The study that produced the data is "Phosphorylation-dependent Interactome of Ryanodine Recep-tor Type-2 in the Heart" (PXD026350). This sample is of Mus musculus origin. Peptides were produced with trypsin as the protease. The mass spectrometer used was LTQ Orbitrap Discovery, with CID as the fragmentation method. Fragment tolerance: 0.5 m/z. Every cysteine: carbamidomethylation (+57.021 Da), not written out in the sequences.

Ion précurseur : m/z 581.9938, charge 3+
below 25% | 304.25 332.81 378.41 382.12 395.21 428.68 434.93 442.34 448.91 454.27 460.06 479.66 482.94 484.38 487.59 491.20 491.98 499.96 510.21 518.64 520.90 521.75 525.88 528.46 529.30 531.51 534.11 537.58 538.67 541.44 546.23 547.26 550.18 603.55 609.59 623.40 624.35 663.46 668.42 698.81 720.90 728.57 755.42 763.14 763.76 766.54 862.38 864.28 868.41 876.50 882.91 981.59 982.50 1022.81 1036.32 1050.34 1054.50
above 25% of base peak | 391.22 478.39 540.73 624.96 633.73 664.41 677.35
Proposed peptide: VRVGDDLILVSVSSER
ID confidence: 0.99
Modifications: none
Elemental formula: C74H130N22O26
Calculated monoisotopic mass: 1742.9527 Da
Error: +4.0 ppm
Matched intensity: 69%
Bond coverage: 8 of 15
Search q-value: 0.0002
Observed mass: 1742.960 Da
Residues whose order the peaks leave open: V1-D5, D6-L7, S11-V12, E15-R16
Ions assigned: 304.25 y_2, 391.22 y_3, 478.39 y_4, 664.41 y_6, 382.12 y_7(2+), 876.50 y_8, 609.59 y_11(2+), 755.42 b_7, 868.41 b_8, 434.93 b_8(2+), 981.59 b_9, 491.20 b_9(2+), 540.73 b_10(2+), 633.73 b_12(2+), 677.35 b_13(2+), 720.90 b_14(2+), 624.35 b_6-18, 624.96 b_12-18(2+), 668.42 b_13-18(2+), 982.50 b_9 M+1